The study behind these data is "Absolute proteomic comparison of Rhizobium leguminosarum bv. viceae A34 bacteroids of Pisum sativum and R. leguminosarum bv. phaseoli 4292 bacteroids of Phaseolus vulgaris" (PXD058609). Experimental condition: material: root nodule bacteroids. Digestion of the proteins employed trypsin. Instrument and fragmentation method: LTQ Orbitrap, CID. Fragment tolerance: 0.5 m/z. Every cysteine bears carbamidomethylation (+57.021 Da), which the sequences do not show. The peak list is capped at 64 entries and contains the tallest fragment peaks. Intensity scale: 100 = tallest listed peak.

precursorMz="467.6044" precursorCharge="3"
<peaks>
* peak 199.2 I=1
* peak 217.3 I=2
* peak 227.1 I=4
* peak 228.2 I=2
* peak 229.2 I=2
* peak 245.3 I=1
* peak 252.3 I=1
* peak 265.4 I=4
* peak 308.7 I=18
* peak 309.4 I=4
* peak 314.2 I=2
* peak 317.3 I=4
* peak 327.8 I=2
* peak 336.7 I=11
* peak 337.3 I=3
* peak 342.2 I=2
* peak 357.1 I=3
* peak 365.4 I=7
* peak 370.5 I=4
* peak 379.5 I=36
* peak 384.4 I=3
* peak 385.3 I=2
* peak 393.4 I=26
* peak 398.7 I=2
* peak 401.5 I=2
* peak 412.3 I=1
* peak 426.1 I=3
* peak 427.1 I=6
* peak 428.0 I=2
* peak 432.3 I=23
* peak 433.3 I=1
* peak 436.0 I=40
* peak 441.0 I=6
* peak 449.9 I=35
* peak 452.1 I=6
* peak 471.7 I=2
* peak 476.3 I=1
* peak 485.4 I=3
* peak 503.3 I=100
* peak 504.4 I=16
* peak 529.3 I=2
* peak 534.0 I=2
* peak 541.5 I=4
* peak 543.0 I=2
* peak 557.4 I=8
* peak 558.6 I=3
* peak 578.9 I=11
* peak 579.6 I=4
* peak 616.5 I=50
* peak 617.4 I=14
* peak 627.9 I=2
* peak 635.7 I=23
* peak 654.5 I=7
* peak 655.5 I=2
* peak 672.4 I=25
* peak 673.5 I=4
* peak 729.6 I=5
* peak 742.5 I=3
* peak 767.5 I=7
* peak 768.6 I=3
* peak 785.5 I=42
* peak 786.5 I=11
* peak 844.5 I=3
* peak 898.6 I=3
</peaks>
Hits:
- MLRGVDILADAVK - confident
Theoretical neutral mass: 1399.7857 Da; Measured neutral mass: 1399.791 Da
Explained peaks: 317.3 (y3), 432.3 (y4), 503.3 (y5), 616.5 (y6), 308.7 (y6++), 729.6 (y7), 365.4 (y7++), 844.5 (y8), 635.7 (y12++), 557.4 (b5), 672.4 (b6), 336.7 (b6++), 785.5 (b7), 393.4 (b7++), 898.6 (b8), 449.9 (b8++), 543.0 (b10++), 627.9 (b12++), 767.5 (b7-H2O), 433.3 (y4 M+1), 504.4 (y5 M+1), 558.6 (b5 M+1), 617.4 (y6 M+1), 673.5 (b6 M+1), 768.6 (b7-H2O M+1), 786.5 (b7 M+1)